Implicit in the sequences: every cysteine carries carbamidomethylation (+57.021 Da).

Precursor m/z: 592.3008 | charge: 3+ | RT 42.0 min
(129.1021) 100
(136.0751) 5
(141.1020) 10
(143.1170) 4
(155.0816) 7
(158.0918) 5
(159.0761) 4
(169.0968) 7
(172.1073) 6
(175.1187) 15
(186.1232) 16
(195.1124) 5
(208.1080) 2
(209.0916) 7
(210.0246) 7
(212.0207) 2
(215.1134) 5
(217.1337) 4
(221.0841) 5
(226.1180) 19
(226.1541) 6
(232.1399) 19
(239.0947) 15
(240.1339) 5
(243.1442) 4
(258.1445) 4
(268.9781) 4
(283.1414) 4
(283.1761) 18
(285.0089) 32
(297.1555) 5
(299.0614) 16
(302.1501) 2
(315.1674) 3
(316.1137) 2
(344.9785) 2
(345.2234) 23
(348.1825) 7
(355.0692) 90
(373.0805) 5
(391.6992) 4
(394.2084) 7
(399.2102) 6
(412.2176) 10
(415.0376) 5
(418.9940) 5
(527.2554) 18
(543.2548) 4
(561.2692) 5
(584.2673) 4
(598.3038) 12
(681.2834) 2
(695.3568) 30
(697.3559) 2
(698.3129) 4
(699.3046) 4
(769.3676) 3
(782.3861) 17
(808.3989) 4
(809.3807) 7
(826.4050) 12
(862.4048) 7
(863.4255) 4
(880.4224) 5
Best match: ESSKFPFGISPAQSHR
Posterior probability: 0.90
Modifications: none
Chemical formula: C79H119N23O24
Monoisotopic mass: 1773.8798 Da
Precursor error: +0.4 ppm
Bond coverage: 6 of 15
From protein: AT-rich interactive domain-containing protein 1A (ARID1A, O14497)
Location: 1935-1950
Neutral mass: 1773.881 Da
Ion assignments: 158.0918 -> y1-NH3; 175.1187 -> y1; 348.1825 -> y6(2+); 391.6992 -> y7(2+); 399.2102 -> y3; 561.2692 -> b5-H2O; 598.3038 -> y5; 695.3568 -> y6; 782.3861 -> y7; 862.4048 -> b8-H2O; 880.4224 -> b8

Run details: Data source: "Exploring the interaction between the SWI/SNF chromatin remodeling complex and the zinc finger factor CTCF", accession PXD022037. The material is from Homo sapiens. Conditions of this sample: strain: WiT49; material: cell lysate immunoprecipitate; genotype: CTCF overexpression; treatment: anti-CTCF immunoprecipitation; lysate pretreatment: none. Proteins were digested with trypsin. For these measurements the instrument was Q Exactive HF and fragmentation was done by HCD.